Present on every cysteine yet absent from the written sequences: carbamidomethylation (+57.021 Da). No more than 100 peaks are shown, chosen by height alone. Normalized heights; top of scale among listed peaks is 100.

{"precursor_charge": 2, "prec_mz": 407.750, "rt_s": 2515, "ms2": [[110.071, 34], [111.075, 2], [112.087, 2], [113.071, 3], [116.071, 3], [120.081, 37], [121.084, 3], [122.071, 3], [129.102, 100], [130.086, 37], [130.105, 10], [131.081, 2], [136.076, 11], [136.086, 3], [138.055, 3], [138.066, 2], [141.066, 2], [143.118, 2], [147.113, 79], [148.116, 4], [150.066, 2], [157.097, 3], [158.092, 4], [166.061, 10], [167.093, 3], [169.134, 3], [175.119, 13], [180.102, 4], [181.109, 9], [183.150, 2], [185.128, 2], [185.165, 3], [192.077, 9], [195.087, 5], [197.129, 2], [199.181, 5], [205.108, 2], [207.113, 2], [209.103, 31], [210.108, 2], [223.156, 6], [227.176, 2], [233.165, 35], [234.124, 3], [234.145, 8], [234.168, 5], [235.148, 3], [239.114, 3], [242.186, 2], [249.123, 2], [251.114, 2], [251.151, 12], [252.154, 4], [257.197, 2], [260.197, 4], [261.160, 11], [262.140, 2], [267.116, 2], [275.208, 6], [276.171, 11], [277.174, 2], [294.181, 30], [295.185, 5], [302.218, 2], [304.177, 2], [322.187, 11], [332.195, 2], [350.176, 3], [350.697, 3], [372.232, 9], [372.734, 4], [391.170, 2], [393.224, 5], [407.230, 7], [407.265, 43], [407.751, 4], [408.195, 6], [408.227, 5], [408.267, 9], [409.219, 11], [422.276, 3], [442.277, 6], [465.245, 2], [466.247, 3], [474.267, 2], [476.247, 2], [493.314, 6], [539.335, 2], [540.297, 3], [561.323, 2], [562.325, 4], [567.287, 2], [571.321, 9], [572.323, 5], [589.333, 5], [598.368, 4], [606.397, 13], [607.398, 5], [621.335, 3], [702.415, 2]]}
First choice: AHLAFKK
Probability correct: 99%
Chemical formula: C39H63N11O8 | Explained intensity: 51% | Peptide ends: one end was not made by the enzyme | Residues whose order the peaks leave open: none
Peak identities: 110.07 = Imm-H, 111.08 = Imm-H iso1, 120.08 = Imm-F, 121.08 = Imm-F iso1, 129.10 = y(1)-H2O+, 130.09 = y(1)-NH3+, 130.11 = y(1)-H2O+ iso1, 147.11 = y(1)+, 148.12 = y(1)+ iso1, 181.11 = a(2)+, 209.10 = b(2)+, 210.11 = b(2)+ iso1, 257.20 = y(2)-H2O+, 275.21 = y(2)+, 304.18 = b(3)-H2O+, 322.19 = b(3)+, 332.20 = int LAF, 372.23 = y(6)++, 372.73 = y(6)++ iso1, 393.22 = b(4)+, 407.75 = parent++, 422.28 = y(3)+, 493.31 = y(4)+, 540.30 = b(5)+, 606.40 = y(5)+, 607.40 = y(5)+ iso1

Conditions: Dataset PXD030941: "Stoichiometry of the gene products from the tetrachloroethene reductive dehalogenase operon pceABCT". The biological source of the sample is Dehalobacter restrictus. Peptides were generated by digestion with trypsin. Spectra were acquired by HCD fragmentation; the instrument was Orbitrap Exploris 480.